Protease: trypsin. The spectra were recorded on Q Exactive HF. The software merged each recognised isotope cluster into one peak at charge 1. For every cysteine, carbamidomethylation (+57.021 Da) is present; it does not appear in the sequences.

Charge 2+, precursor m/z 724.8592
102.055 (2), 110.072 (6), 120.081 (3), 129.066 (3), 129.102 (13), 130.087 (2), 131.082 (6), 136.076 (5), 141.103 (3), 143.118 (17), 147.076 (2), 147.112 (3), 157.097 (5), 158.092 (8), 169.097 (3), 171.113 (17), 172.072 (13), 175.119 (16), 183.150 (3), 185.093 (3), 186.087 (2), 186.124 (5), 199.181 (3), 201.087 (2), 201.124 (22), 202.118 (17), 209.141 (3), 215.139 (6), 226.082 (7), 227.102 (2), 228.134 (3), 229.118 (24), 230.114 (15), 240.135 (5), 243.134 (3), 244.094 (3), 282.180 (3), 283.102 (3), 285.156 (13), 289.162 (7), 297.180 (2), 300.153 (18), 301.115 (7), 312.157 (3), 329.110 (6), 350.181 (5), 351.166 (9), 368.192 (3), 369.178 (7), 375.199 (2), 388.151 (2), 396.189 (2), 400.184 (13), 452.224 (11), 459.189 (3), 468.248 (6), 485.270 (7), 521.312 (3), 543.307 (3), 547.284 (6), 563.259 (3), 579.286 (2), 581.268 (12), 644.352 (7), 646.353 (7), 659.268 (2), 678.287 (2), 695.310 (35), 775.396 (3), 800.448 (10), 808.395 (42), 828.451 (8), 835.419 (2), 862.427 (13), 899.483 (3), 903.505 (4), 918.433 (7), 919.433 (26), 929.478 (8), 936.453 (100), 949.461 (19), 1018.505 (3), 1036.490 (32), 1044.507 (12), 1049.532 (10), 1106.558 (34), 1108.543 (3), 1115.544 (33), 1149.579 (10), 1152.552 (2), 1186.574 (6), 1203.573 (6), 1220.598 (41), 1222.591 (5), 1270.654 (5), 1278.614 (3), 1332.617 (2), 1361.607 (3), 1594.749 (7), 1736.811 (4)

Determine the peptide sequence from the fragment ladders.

In neutral form, the 2+ precursor at m/z 724.8592 has a mass of 1447.704 Da.

y series, reading in from the C-terminus, initial value water plus a proton (19.018):
y1 175.119: +156.101 = R
y2 289.162: +114.043 = N
y3 452.224: +163.062 = Y
y4 581.268: +129.044 = E
y5 695.310: +114.042 = N
y6 808.395: +113.085 = L/I
y7 936.453: +128.058 = Q
y8 1049.532: +113.079 = L/I
y9 1106.558: +57.026 = G
y10 1220.598: +114.040 = N
Difference between MH+ and the last y ion: 228.11 = possibly D + L/I, or E + V, or M + P (order not shown)

b ions in order from the N-terminus, measured from a proton (1.007):
b2 229.118: +228.111 = possibly D + L/I, or E + V, or M + P (order not shown)
b4 400.184: +171.066 = possibly G + N (order not shown)

From these steps alone: [228.111 Da]NGLQLNEYNR. Each L may be isoleucine.

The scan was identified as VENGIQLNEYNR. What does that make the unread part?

228.111: VE, 228.111 by calculation
Calculated mass 1447.706 Da; observed 1447.704 Da.

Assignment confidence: 0.99
Annotated peaks: 175.119 -> y1 | 289.162 -> y2 | 452.224 -> y3 | 581.268 -> y4 | 695.310 -> y5 | 808.395 -> y6 | 936.453 -> y7 | 1049.532 -> y8 | 1106.558 -> y9 | 1220.598 -> y10 | 229.118 -> b2 | 400.184 -> b4 | 158.092 -> y1-NH3 | 563.259 -> y4-H2O | 678.287 -> y5-NH3 | 396.189 -> y6-NH3++ | 919.433 -> y7-NH3 | 1203.573 -> y10-NH3 | 1332.617 -> y11-NH3 | 201.124 -> a2 | 143.118 -> internal GI-CO | 171.113 -> internal GI | 172.072 -> internal NG | 226.082 -> internal EN-H2O | 228.134 -> internal LN | 244.094 -> internal EN | 283.102 -> internal ENG-H2O | 285.156 -> internal NGI | 301.115 -> internal ENG | 102.055 -> immonium E | 136.076 -> immonium Y